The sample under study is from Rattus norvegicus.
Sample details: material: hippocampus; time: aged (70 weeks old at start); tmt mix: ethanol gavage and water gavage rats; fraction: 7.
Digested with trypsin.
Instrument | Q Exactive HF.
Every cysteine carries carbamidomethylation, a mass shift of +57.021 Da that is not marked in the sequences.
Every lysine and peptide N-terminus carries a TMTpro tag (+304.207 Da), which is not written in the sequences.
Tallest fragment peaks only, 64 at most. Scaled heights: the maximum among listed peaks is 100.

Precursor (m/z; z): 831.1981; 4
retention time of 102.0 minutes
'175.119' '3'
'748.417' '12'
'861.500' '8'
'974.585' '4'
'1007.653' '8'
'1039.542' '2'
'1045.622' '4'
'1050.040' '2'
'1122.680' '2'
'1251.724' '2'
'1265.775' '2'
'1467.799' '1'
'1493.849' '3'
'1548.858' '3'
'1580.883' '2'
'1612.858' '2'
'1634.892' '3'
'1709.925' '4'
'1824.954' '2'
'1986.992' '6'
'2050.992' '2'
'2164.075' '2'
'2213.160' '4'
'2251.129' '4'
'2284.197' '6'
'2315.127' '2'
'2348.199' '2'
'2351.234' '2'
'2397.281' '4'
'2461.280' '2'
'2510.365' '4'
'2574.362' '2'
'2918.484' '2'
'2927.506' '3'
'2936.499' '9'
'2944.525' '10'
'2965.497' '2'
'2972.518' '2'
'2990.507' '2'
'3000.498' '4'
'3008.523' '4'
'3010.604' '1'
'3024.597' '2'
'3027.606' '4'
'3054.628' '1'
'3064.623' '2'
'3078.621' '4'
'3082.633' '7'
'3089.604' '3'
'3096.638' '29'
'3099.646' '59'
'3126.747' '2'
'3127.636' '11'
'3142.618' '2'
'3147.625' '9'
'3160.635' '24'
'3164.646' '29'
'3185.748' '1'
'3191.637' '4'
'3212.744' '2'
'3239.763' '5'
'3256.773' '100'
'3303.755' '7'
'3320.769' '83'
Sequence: SLQDIIAILGM(ox)DELSEEDKLTVSR with a sodium ion in place of a proton (+21.982 Da) (unlocalised) - probable, 90%
Neutral mass: 3320.763 Da
Ions assigned: 175.119 -> y1+, 748.417 -> b4+, 861.500 -> b5+, 974.585 -> b6+, 1007.653 -> y6+, 1045.622 -> b7+, 1122.680 -> y7+, 1251.724 -> y8+, 1467.799 -> y10+, 1548.858 -> b12-CH4SO+, 1580.883 -> y11+, 1612.858 -> b12+, 1709.925 -> y12+, 1986.992 -> y15-CH4SO+, 2050.992 -> y15+, 2164.075 -> y16+, 2213.160 -> y17-CH4SO+, 2251.129 -> b18-CH4SO+, 2284.197 -> y18-CH4SO+, 2315.127 -> b18+, 2348.199 -> y18+, 2397.281 -> y19-CH4SO+, 2461.280 -> y19+, 2510.365 -> y20-CH4SO+, 2574.362 -> y20+, 2944.525 -> b21-NH3+